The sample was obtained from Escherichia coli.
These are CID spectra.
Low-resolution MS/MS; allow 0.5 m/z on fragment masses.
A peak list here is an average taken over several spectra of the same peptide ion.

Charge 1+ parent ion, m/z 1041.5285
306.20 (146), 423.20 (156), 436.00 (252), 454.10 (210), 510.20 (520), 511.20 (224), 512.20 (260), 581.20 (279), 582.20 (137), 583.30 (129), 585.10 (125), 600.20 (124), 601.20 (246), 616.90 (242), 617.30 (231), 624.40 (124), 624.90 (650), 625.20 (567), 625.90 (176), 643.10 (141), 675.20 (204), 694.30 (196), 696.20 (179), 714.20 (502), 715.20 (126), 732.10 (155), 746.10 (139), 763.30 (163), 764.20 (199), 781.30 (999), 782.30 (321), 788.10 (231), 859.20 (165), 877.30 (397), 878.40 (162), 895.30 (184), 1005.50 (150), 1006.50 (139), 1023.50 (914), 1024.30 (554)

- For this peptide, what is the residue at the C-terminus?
  K = lysine.

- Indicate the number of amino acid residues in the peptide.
  Residues: 9.

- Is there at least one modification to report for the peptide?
  The answer is no.

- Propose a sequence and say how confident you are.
  MESLASLYK 99%

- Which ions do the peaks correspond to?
    423.20 y3
  510.20 y4
  511.20 y4 M+1
  581.20 y5
  582.20 y5 M+1
  601.20 b6-H2O
  694.30 y6
  714.20 b7-H2O
  715.20 b7-H2O M+1
  763.30 y7-H2O
  781.30 y7
  782.30 y7 M+1
  877.30 b8-H2O
  878.40 b8-H2O M+1
  895.30 b8
  1023.50 p-H2O

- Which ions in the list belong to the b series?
  b8.

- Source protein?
  Xaa-Pro dipeptidase (pepQ, P21165), residues 1 to 9.